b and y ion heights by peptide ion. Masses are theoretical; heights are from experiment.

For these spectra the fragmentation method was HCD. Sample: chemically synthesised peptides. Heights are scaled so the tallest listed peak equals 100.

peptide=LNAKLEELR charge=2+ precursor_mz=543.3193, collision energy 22
[175.119,17.0] y1
[228.134,68.0] b2
[288.203,100.0] y2
[299.171,32.0] b3
[394.237,13.0] y6^2+
[417.246,12.0] y3
[427.266,17.0] b4
[429.756,71.0] y7^2+
[486.777,67.0] y8^2+
[540.350,19.0] b5
[546.288,45.0] y4
[659.372,83.0] y5
[669.393,9.0] b6
[787.467,32.0] y6
[798.436,85.0] b7
[858.504,43.0] y7
[911.520,8.0] b8

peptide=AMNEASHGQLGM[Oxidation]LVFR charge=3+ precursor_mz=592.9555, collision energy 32
[175.119,17.0] y1
[203.085,23.0] b2
[317.128,7.0] b3
[322.187,16.0] y2
[421.256,18.0] y3
[446.170,2.0] b4
[463.693,2.0] b9^2+
[534.340,19.0] y4
[548.746,2.0] b11^2+
[587.313,30.0] y10^2+
[630.830,18.0] y11^2+
[666.348,22.0] y12^2+
[681.375,7.0] y5
[730.869,18.0] y13^2+
[738.397,31.0] y6
[787.891,100.0] y14^2+
[851.481,12.0] y7
[853.411,6.0] y15^2+
[926.378,7.0] b9
[979.539,5.0] y8
[1036.561,29.0] y9
[1173.620,6.0] y10
[1260.652,5.0] y11

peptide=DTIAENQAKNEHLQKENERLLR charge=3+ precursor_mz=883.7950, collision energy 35
[175.119,100.0] y1
[217.082,72.4] b2
[279.198,10.3] y4^2+
[330.166,58.6] b3
[401.203,27.6] b4
[401.287,10.3] y3
[529.309,6.9] y8^2+
[557.388,10.3] y4
[593.339,10.3] y9^2+
[649.881,6.9] y10^2+
[718.410,27.6] y11^2+
[782.931,10.3] y12^2+
[800.474,10.3] y6
[839.953,31.0] y13^2+
[904.000,27.6] y14^2+
[939.519,48.3] y15^2+
[1060.570,34.5] y17^2+

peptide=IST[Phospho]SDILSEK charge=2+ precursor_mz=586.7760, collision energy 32
[147.113,26.0] y1
[201.123,67.0] b2
[276.155,11.0] y2
[363.187,85.0] y3
[382.137,3.0] b3
[396.211,5.0] y7^2+
[476.271,58.0] y4
[584.196,11.0] b5
[589.356,56.0] y5
[704.383,51.0] y6
[791.415,100.0] y7
[972.429,19.0] y8
[1059.461,77.0] y9

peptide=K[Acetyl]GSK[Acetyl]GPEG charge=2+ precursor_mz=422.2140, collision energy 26
[205.082,3.0] y2
[228.134,2.0] b2
[243.140,12.0] b4^2+
[271.650,24.0] b5^2+
[302.135,12.0] y3
[315.166,6.0] b3
[320.177,8.0] b6^2+
[359.156,6.0] y4
[384.698,8.0] b7^2+
[485.272,8.0] b4
[542.293,100.0] b5
[639.346,3.0] b6

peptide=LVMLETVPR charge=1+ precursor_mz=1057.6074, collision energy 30
[175.119,36.0] y1
[213.160,19.0] b2
[272.172,100.0] y2
[344.200,43.0] b3
[457.284,31.0] b4
[472.288,88.0] y4
[687.375,36.0] b6

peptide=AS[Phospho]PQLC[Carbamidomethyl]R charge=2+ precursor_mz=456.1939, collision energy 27
[175.119,12.0] y1
[239.043,14.0] b2
[335.150,28.0] y2
[337.176,92.0] y5^2+
[448.234,77.0] y3
[576.292,100.0] y4
[673.345,39.0] y5